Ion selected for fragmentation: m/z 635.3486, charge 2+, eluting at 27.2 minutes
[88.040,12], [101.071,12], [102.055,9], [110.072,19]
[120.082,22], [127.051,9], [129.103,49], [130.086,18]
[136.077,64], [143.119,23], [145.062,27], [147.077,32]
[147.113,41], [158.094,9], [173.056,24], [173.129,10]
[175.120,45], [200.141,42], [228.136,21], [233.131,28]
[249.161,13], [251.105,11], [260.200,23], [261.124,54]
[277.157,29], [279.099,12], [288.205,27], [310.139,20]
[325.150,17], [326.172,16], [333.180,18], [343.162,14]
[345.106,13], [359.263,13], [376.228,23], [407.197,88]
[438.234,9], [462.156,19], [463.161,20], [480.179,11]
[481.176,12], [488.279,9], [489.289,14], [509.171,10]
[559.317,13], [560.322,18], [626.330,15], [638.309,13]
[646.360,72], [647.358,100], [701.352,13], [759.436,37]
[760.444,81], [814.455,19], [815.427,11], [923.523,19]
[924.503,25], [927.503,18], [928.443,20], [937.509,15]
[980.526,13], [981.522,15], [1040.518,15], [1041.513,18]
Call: (+27.99)-VNTLIRPDGEK 0.40
Measured neutral mass: 1268.683 Da
Ion assignments:
[88.040,12] imm D, [101.071,12] ?, [102.055,9] imm E, [110.072,19] ?
[120.082,22] ?, [127.051,9] ?, [129.103,49] y1-18, [130.086,18] y1-17
[136.077,64] ?, [143.119,23] ?, [145.062,27] ?, [147.077,32] ?
[147.113,41] y1, [158.094,9] ?, [173.056,24] ?, [173.129,10] ?
[175.120,45] ?, [200.141,42] ?, [228.136,21] ?, [233.131,28] ?
[249.161,13] ?, [251.105,11] ?, [260.200,23] ?, [261.124,54] ?
[277.157,29] ?, [279.099,12] ?, [288.205,27] ?, [310.139,20] ?
[325.150,17] b3-18, [326.172,16] ?, [333.180,18] y3, [343.162,14] b3
[345.106,13] ?, [359.263,13] ?, [376.228,23] ?, [407.197,88] ?
[438.234,9] b4-18, [462.156,19] ?, [463.161,20] ?, [480.179,11] ?
[481.176,12] ?, [488.279,9] ?, [489.289,14] ?, [509.171,10] ?
[559.317,13] ?, [560.322,18] ?, [626.330,15] p-18^2, [638.309,13] ?
[646.360,72] ?, [647.358,100] ?, [701.352,13] y6, [759.436,37] ?
[760.444,81] ?, [814.455,19] y7, [815.427,11] ?, [923.523,19] ?
[924.503,25] ?, [927.503,18] ?, [928.443,20] ?, [937.509,15] b8
[980.526,13] ?, [981.522,15] ?, [1040.518,15] ?, [1041.513,18] ?

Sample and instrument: Sample organism: Homo sapiens. Conditions of this sample: material: kidney biopsy, formalin-fixed paraffin-embedded; clinical group: focal segmental glomerulosclerosis (children). Protease used: trypsin. Instrument used: Q Exactive HF. Fragmentation used: HCD.